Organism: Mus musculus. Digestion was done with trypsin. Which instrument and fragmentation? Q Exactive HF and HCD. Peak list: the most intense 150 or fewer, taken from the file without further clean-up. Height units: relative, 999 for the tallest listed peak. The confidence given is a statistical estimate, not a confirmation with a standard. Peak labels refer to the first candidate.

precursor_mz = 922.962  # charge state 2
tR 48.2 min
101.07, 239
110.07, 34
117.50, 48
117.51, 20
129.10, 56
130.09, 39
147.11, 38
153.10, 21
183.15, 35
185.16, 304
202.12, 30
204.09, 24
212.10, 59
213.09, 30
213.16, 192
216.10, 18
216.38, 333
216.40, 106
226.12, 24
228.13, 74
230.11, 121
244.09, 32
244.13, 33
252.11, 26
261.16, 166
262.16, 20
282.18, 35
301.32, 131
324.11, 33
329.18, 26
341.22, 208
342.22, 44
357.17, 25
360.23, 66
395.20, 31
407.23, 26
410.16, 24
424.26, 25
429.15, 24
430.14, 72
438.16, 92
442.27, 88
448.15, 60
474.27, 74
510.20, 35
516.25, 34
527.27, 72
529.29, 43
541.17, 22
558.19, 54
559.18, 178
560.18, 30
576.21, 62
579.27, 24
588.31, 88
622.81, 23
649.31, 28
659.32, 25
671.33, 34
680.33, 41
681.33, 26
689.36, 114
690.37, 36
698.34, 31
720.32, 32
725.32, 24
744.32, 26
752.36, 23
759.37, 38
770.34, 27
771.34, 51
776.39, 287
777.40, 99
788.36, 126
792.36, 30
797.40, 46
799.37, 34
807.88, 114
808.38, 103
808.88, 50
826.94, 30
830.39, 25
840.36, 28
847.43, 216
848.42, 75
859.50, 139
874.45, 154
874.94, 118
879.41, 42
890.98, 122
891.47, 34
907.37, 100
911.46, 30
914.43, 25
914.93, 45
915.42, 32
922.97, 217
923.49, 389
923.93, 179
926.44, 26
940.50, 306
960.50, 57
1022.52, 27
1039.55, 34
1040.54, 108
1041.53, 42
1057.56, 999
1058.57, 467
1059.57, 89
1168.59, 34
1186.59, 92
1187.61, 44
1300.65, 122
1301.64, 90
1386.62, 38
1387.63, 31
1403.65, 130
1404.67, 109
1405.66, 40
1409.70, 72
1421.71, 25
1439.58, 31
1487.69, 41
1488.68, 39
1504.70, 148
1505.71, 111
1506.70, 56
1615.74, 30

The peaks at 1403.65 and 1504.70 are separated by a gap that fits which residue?
That is a gap of 101.05, so it matches threonine (T) (residue mass 101.05).

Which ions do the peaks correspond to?
y1 +K (147.11), y2 +N (261.16), y3 +V (360.23), y4 +N (474.27), y5 +N (588.31), y6 +T (689.36), y7 +S (776.39), y8 +A (847.43), y9 +L (960.50), y10 +P (1057.56), y10 2+ (529.29), y11 +E (1186.59), y12 +N (1300.65), y13 +C (1403.65), y14 +T (1504.70), b2 +IV (213.16), b3 +Q (341.22), b4 +T (442.27), b6 +CN (659.32), b7 +E (788.36), y1-H2O (129.10), y1-NH3 (130.09), y2-NH3 (244.13), y7-NH3 (759.37), y10-H2O (1039.55), y10-NH3 (1040.54), y11-H2O (1168.59), y13-NH3 (1386.62), y14-NH3 (1487.69), y15-NH3 (1615.74), y15-H2O 2+ (807.88), b4-H2O (424.26), b5-H2O (527.27), b7-H2O (770.34), b7-NH3 (771.34), a2 (185.16), QT-CO internal (202.12), QT-H2O internal (212.10), VQ internal (228.13), QT internal (230.11), NE internal (244.09), PLA internal (282.18), VQT internal (329.18), TCNE internal (448.15), imm(Q) (101.07), y2 isotope (262.16), b3 isotope (342.22), y7 isotope (777.40), y15-H2O 2+ isotope (808.38), y15-H2O 2+ 2nd isotope (808.88), y10 isotope (1058.57), y10 2nd isotope (1059.57), y12 isotope (1301.64), y13-NH3 isotope (1387.63), y14-NH3 isotope (1488.68), y14 isotope (1505.71), y14 2nd isotope (1506.70)

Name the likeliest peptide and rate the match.
IVQTCNEPLASTNNVNK
Posterior probability: 0.99